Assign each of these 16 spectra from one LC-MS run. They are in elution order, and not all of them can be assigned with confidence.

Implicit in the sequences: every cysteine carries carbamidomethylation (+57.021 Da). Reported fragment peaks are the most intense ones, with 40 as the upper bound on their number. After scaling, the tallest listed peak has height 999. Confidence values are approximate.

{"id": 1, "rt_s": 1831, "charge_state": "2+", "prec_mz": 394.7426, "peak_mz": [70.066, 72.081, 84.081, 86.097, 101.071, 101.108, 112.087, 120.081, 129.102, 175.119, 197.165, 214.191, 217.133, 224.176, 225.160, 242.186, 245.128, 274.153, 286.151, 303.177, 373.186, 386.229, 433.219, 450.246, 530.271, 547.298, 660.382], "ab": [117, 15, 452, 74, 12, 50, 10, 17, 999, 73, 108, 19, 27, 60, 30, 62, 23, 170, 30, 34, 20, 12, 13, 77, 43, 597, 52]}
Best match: not identified
Measured neutral mass: 787.471 Da

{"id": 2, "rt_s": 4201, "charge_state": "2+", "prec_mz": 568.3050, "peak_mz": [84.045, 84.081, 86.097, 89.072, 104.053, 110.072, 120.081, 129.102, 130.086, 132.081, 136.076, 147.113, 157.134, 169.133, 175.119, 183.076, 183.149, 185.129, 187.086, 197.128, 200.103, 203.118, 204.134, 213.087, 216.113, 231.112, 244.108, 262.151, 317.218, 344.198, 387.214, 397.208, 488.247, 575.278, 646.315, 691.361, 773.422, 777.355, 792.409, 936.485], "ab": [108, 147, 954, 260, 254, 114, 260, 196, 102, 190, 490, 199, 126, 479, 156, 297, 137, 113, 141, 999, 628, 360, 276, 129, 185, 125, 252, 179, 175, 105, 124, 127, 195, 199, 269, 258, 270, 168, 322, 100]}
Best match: unassigned
Measured neutral mass: 1134.595 Da

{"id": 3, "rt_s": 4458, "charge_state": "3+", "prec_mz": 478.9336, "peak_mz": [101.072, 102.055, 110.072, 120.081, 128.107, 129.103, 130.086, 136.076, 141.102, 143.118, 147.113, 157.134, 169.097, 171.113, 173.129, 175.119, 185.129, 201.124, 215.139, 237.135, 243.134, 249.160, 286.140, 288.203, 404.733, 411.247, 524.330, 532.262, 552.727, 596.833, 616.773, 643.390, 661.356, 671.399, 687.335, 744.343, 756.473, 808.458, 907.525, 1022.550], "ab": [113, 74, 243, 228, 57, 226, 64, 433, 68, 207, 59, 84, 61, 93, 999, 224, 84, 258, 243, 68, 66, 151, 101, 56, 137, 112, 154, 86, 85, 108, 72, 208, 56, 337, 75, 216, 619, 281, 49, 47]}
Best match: IEGLDVHFIHVR (prob. 90%)
Calculated monoisotopic mass: 1433.7779 Da; Matched intensity: 36%; Measured neutral mass: 1433.779 Da
Peak assignments: y1 = 175.12, y3 = 411.25, y4 = 524.33, y5 = 671.40, y6 = 808.46, y6^2+ = 404.73, y7 = 907.53, y8 = 1022.55, y10^2+ = 596.83, y11^2+ = 661.36, b2 = 243.13, a2 = 215.14, GLD internal = 286.14, Imm-E = 102.06, Imm-H = 110.07, Imm-F = 120.08

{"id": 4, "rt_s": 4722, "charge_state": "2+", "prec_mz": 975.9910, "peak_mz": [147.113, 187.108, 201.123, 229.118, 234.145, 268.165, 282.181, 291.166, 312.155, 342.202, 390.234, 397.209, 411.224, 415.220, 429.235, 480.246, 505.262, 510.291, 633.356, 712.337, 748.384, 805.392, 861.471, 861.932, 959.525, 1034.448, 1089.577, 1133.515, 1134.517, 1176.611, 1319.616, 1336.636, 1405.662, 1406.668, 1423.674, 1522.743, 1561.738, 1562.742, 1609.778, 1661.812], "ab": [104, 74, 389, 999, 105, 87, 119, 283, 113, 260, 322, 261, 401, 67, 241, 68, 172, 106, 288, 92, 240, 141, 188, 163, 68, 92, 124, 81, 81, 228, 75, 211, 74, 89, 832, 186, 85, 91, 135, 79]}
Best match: not identified
Measured neutral mass: 1949.967 Da

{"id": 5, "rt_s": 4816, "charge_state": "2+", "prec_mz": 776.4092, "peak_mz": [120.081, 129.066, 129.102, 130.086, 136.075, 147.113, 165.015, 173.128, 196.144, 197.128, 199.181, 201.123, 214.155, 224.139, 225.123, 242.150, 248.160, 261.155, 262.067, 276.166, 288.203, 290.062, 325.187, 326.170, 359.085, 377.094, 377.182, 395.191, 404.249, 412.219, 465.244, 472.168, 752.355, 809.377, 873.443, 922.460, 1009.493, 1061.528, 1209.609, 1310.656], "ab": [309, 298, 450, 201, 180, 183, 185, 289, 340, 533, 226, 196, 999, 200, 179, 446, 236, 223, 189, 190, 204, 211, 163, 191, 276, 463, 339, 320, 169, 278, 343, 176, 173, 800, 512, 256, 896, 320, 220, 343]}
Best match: none found
Measured neutral mass: 1550.804 Da

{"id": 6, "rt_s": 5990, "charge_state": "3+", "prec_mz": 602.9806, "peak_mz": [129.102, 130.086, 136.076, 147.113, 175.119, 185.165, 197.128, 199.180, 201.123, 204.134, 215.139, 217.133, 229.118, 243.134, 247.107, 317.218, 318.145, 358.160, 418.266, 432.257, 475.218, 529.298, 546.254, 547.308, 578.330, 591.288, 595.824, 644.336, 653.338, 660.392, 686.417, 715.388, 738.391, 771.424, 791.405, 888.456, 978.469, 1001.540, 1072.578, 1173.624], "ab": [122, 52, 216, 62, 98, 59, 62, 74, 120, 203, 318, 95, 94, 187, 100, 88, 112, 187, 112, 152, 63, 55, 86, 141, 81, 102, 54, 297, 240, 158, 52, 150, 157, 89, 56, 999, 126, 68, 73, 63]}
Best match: no peptide assigned
Measured neutral mass: 1805.920 Da

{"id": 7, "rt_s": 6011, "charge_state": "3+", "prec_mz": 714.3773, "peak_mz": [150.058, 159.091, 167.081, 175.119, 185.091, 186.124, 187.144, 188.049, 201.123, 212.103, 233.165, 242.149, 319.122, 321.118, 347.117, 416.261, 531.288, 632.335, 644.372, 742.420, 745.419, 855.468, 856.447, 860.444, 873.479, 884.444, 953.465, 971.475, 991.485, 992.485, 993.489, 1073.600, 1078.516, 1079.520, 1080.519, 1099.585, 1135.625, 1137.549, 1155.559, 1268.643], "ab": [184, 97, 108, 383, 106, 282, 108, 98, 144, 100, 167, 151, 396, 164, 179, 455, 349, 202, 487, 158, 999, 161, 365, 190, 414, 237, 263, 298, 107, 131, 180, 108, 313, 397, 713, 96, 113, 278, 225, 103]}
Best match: no peptide assigned
Measured neutral mass: 2140.110 Da

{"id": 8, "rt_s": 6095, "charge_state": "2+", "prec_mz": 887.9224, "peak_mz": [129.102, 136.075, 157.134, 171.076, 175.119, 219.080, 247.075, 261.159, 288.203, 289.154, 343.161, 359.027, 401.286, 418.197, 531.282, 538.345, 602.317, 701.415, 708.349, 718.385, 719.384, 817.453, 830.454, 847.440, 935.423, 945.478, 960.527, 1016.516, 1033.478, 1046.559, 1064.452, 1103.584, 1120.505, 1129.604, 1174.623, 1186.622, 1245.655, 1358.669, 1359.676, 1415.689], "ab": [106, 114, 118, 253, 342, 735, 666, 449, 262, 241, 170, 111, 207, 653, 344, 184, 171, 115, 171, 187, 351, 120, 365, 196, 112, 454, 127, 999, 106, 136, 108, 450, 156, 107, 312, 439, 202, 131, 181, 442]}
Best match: no peptide assigned
Measured neutral mass: 1773.830 Da

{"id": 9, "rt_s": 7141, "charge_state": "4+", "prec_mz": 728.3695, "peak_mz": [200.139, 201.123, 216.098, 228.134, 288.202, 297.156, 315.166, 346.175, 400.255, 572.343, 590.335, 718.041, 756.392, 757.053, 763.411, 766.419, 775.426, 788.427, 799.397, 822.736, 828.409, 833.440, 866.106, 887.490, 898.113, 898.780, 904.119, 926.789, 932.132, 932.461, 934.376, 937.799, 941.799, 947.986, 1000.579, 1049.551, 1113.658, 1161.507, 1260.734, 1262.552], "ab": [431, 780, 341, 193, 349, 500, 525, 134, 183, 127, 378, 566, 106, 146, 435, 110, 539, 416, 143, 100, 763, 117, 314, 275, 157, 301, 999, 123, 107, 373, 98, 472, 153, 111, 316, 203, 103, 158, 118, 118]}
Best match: unidentified
Measured neutral mass: 2909.449 Da

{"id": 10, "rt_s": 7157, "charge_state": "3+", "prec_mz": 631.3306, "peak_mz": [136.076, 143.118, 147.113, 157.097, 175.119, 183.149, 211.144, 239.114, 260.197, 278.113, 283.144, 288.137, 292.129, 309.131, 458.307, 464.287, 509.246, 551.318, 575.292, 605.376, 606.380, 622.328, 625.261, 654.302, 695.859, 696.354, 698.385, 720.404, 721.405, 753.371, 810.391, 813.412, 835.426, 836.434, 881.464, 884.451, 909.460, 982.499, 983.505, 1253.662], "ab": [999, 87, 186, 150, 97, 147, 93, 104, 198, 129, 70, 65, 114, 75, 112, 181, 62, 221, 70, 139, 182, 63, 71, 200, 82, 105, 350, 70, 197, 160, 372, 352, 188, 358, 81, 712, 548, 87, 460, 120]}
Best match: no peptide assigned
Measured neutral mass: 1890.970 Da
Part of the spectrum fits: GGYFDDFGIIR/2 at m/z 630.31, with y1 = 175.12, b3 = 278.11, y4 = 458.31, y5 = 605.38, y6 = 720.40, y7 = 835.43, y8 = 982.50

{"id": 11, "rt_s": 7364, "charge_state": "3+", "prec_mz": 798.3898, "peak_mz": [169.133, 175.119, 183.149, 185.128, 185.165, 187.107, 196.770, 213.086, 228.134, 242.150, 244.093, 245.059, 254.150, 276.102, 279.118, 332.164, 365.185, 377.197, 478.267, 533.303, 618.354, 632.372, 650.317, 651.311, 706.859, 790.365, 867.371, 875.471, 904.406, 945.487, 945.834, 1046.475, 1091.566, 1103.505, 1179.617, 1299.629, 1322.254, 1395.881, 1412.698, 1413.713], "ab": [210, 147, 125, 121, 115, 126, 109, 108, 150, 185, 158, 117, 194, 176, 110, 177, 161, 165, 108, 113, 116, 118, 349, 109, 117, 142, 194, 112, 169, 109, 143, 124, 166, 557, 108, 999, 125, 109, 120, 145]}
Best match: unidentified
Measured neutral mass: 2392.148 Da

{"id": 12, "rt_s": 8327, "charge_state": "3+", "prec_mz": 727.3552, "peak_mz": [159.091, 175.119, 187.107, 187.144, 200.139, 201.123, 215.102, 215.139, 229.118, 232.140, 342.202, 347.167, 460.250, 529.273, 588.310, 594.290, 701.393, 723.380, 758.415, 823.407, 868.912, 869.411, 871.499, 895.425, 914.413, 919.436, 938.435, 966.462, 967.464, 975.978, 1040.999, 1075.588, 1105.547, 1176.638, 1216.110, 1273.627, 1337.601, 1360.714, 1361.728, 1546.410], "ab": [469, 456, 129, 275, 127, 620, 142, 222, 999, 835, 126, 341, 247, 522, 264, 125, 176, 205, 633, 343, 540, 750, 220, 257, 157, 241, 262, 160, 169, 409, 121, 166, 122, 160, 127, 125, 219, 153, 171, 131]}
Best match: no peptide assigned
Measured neutral mass: 2179.044 Da

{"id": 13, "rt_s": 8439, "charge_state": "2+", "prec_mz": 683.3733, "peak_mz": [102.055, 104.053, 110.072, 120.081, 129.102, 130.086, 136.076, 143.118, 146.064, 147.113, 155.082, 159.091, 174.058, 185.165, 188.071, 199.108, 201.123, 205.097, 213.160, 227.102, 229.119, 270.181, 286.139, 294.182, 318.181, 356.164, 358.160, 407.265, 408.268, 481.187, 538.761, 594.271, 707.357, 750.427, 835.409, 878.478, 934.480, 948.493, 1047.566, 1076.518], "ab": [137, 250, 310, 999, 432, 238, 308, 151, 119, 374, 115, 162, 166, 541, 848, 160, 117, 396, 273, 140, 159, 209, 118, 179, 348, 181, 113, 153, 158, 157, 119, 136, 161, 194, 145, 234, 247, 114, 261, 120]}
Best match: no confident match
Measured neutral mass: 1364.732 Da

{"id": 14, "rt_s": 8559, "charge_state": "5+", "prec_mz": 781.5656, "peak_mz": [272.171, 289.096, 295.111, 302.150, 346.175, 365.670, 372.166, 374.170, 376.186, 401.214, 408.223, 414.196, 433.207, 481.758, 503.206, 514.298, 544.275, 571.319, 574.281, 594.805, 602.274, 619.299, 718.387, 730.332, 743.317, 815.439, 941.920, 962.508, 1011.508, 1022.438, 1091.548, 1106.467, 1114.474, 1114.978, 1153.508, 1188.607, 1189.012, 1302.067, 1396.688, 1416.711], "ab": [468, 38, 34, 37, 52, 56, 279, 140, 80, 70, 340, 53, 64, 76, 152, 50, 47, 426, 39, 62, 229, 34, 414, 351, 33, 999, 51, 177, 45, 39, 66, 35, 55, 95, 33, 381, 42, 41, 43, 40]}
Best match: AHYMVQPLAFHTPDCNCQGFIDLPEFPFGLEPR (prob. 99%)
Calculated monoisotopic mass: 3902.8007 Da; Matched intensity: 96%; Measured neutral mass: 3902.792 Da
Peak assignments: y2 = 272.17, y3 = 401.21, y4 = 514.30, y5 = 571.32, y6 = 718.39, y7 = 815.44, y7^2+ = 408.22, y8 = 962.51, y8^2+ = 481.76, y9 = 1091.55, y10 = 1188.61, y10^2+ = 594.81, y12 = 1416.71, b3 = 372.17, b4 = 503.21, b5 = 602.27, b6 = 730.33, b6^2+ = 365.67, b7^2+ = 414.20, b9 = 1011.51, b12 = 1396.69, b16^2+ = 941.92, b19^2+ = 1114.47, b19^3+ = 743.32, b22^2+ = 1302.07, a5 = 574.28, CQ internal = 289.10, YM internal = 295.11, PFG internal = 302.15, PEF internal = 374.17, FID internal = 376.19, GFID internal = 433.21, PFGLE internal = 544.28, b19^2+ M+1 = 1114.98

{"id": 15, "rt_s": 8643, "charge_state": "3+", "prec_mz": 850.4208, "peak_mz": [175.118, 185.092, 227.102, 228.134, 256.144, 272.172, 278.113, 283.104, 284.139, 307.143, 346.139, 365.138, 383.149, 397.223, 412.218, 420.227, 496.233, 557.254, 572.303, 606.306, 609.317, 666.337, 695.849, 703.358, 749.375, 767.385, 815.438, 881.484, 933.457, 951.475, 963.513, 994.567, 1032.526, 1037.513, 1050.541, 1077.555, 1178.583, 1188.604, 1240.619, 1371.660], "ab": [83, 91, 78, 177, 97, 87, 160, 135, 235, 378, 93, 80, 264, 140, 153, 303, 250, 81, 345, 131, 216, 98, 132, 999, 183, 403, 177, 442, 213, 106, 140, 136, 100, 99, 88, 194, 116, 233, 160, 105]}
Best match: unidentified
Measured neutral mass: 2548.241 Da

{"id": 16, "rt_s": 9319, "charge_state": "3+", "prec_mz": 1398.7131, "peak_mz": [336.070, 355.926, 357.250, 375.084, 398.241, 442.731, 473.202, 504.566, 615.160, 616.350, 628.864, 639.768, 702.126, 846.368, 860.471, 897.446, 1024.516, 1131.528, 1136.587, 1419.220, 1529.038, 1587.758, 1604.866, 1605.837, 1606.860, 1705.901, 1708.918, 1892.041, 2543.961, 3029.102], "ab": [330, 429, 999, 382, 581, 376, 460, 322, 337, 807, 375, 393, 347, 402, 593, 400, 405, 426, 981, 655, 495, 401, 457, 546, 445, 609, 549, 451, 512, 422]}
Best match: none found
Measured neutral mass: 4193.117 Da

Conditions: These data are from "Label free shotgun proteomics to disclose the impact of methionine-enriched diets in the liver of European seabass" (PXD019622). The sample analysed here came from Dicentrarchus labrax. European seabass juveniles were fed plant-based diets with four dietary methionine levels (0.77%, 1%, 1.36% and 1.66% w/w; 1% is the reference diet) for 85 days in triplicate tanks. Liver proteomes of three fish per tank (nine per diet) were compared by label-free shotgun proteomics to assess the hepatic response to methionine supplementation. Conditions of this sample: material: liver; time: 85 days of feeding. The proteins underwent trypsin digestion. MS used: Q Exactive.